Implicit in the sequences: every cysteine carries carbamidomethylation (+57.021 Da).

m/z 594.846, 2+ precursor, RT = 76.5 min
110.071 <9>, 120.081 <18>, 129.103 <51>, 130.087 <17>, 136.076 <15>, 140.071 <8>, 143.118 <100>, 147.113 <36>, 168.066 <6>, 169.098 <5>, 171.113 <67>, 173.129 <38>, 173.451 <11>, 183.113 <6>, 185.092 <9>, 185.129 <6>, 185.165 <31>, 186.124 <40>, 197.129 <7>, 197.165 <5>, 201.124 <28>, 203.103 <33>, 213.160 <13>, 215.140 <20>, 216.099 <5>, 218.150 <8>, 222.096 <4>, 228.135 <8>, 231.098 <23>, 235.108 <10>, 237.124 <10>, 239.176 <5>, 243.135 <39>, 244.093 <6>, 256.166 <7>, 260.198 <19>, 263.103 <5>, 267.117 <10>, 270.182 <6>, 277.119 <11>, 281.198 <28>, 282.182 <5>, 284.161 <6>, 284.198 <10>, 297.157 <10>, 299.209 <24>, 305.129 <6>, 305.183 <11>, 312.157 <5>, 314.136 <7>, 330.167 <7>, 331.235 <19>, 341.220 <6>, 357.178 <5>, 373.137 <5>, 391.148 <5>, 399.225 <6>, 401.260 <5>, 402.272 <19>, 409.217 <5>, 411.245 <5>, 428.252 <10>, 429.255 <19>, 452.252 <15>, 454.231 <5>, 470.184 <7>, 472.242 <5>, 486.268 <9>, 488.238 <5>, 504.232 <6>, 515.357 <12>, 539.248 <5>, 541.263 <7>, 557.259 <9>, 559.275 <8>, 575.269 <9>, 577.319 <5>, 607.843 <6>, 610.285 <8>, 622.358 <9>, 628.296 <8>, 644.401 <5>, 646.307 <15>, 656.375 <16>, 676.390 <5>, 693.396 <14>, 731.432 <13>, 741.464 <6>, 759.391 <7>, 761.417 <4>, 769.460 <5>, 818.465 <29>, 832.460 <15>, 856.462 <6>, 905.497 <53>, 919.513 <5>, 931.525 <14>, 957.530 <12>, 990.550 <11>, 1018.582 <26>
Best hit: AVLSSSELAAIK
Conf.: 99%
Modifications: none
Formula: C52H93N13O18
Theoretical neutral mass: 1187.6762 Da
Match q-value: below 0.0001
Protein's organism: Fusobacterium nucleatum
Precursor neutral mass: 1187.677 Da
Order not fixed by the main ion series: A1-V2
Assigned peaks:
ion	m/z
y1-H2O	129.103
y1-NH3	130.087
a2	143.118
y1	147.113
b2	171.113
int. LAA	256.166
y2	260.198
b3	284.198
int. SEL-H2O	312.157
int. SEL	330.167
y3	331.235
int. SSSE	391.148
y4	402.272
y5	515.357
y6	644.401
y7	731.432
y8	818.465
y9	905.497
y10	1018.582

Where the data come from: Biological source: Fusobacterium nucleatum subsp. nucleatum ATCC 23726. Recorded for this sample: strain: ATCC 23726; material: cells; genome: NZ_CP028109.1. Digestion of the proteins employed trypsin. Measured on Orbitrap Fusion (HCD).